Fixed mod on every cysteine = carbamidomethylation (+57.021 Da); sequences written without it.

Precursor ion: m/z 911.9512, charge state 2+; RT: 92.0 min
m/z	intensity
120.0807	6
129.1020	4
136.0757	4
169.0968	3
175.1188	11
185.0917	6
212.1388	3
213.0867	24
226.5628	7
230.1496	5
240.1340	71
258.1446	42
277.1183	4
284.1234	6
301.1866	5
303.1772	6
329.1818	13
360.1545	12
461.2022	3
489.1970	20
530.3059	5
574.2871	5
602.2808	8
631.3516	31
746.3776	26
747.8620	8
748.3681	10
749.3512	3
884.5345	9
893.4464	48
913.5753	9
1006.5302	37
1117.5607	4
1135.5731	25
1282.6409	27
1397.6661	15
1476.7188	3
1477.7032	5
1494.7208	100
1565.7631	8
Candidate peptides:
* GSIAPDFELFDTNLQR | 0.99
Theoretical neutral mass: 1821.8897 Da
Intensity explained: 93%
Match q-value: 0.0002
Protein's organism: Fervidobacterium pennivorans
Measured neutral mass: 1821.888 Da
Order not shown by the fragments: G1-I3, N13-L14
Fragment annotation: [(175.1188, "y1"), (303.1772, "y2"), (530.3059, "y4"), (631.3516, "y5"), (746.3776, "y6"), (893.4464, "y7"), (1006.5302, "y8"), (1135.5731, "y9"), (1282.6409, "y10"), (1397.6661, "y11"), (1494.7208, "y12"), (747.8620, "y12++"), (1565.7631, "y13"), (258.1446, "b3"), (329.1818, "b4"), (1117.5607, "y9-H2O"), (1476.7188, "y12-H2O"), (1477.7032, "y12-NH3"), (240.1340, "b3-H2O"), (230.1496, "a3"), (301.1866, "a4"), (169.0968, "AP internal"), (185.0917, "PD-CO internal"), (213.0867, "PD internal"), (277.1183, "FE internal"), (284.1234, "APD internal"), (360.1545, "PDF internal"), (489.1970, "PDFE internal"), (602.2808, "PDFEL internal"), (749.3512, "PDFELF internal"), (120.0807, "immonium F"), (748.3681, "y12++ M+1")]

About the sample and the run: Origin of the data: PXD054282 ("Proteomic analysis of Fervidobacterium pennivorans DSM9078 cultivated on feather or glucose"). Sample from Fervidobacterium pennivorans DSM 9078. Sample details: strain: DSM 9078; genome: CP003260. Digested with trypsin. The spectra were recorded on Orbitrap Exploris 480.